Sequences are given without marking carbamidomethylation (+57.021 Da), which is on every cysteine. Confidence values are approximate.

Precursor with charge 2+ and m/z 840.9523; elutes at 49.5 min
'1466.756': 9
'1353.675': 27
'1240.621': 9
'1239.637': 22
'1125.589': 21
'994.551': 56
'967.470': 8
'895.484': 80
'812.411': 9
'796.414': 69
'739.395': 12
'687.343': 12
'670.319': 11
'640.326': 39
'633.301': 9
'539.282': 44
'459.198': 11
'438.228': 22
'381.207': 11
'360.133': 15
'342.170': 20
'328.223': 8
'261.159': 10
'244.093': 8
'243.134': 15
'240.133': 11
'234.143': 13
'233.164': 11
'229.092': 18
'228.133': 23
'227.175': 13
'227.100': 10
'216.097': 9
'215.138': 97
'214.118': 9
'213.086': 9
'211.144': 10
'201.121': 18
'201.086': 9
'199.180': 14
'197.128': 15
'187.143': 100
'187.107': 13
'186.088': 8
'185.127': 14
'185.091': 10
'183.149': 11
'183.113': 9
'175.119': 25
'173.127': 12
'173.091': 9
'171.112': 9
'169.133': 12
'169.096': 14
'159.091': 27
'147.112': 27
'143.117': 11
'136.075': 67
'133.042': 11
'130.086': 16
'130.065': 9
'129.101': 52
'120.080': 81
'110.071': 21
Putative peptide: TLINNMVVGVTTGFSK
Confidence in the match: 99%
Calculated monoisotopic mass: 1679.8916 Da | Explained intensity: 69% | Bonds covered: 14 of 15 | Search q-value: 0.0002
What each peak is:
187.143,a2
215.138,b2
120.080,immonium F
895.484,y9
796.414,y8
994.551,y10
129.101,y1-H2O
539.282,y5
640.326,y6
1353.675,y13
147.112,y1
228.133,int. IN
438.228,y4
1239.637,y12
1125.589,y11
229.092,int. NN
201.121,int. VT
130.086,y1-NH3
360.133,int. NNM
197.128,b2-H2O
199.180,int. LI-CO
227.175,int. LI
234.143,y2
739.395,y7
173.127,int. VT-CO
687.343,b6
459.198,int. NNMV
381.207,y3
670.319,b6-NH3
183.113,int. VT-H2O
1466.756,y14
328.223,b3

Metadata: Recorded for this sample: organism: human gut metagenome; material: feces (ex vivo cultured gut microbiota). Enzyme used for proteolysis: trypsin. Data were collected with HCD fragmentation on Orbitrap Exploris 480.